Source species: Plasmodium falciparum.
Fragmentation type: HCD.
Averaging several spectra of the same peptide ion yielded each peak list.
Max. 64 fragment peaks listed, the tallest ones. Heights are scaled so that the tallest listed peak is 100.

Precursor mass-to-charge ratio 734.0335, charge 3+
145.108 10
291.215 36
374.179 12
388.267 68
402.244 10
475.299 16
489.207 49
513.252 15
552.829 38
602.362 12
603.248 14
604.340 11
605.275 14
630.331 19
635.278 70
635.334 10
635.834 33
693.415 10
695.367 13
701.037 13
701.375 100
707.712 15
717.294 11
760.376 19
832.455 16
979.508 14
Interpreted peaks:
291.215 y1
388.267 y2
475.299 y3
604.340 y4
832.455 y6
552.829 y7^2+
602.362 y8^2+
374.179 b2
489.207 b3
603.248 b4
717.294 b5
693.415 y10-H3PO4^2+
635.834 b9-H3PO4^2+
701.375 prec-H3PO4^3+
145.108 whole tag
Suggested sequence: [+144.1021]-NDDNNS[+79.9663]IVK[+144.1021]VEESPK[+144.1021]
Confidence: 0.99
Molecular formula: C81[13C]9H151N23[15N]3O35P | Calculated monoisotopic mass: 2199.0786 Da | Share of listed intensity explained: 67% | Source protein: P-type sodium-transporting ATPase4 (ATP4, A0A143ZZK9) | Stretches of unproven order: N1-D2, S6-I7, V10-E11